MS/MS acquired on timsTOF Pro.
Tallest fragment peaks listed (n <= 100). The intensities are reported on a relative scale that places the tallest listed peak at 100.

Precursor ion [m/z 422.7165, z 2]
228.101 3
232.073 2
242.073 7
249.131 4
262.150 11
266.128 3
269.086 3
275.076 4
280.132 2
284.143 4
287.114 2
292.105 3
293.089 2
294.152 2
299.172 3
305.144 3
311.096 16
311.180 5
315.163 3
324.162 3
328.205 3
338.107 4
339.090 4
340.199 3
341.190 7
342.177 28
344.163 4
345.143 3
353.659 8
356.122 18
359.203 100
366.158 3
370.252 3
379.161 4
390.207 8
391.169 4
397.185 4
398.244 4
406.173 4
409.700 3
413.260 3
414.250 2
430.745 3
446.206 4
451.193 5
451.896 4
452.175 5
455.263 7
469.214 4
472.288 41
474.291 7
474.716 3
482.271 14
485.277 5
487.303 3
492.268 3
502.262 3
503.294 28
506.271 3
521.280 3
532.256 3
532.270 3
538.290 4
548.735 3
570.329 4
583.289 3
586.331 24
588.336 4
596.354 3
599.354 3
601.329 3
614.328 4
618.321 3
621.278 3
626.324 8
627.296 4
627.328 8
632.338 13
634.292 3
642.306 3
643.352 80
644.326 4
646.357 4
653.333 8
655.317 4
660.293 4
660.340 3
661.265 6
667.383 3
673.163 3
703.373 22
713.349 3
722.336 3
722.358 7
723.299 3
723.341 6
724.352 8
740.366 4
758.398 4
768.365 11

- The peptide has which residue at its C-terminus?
  R, that is, arginine.

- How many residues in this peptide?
  A total of 8 residues.

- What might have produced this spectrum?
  {"SNGNLPSR": 0.99}

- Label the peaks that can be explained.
  y2 (262.150), y3-H2O (341.190), y3-NH3 (342.177), b4-NH3 (356.122), y3 (359.203), y4-NH3 (455.263), y4 (472.288), b6 (583.289), y5 (586.331), y6-NH3 (626.324), y6 (643.352), y7-NH3 (740.366)

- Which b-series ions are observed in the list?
  b6.

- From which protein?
  Peroxiredoxin (LOC101498199, A0A1S2YLK9, Cicer arietinum), residues 120 to 127 (not unique: other genes encoding it, 1).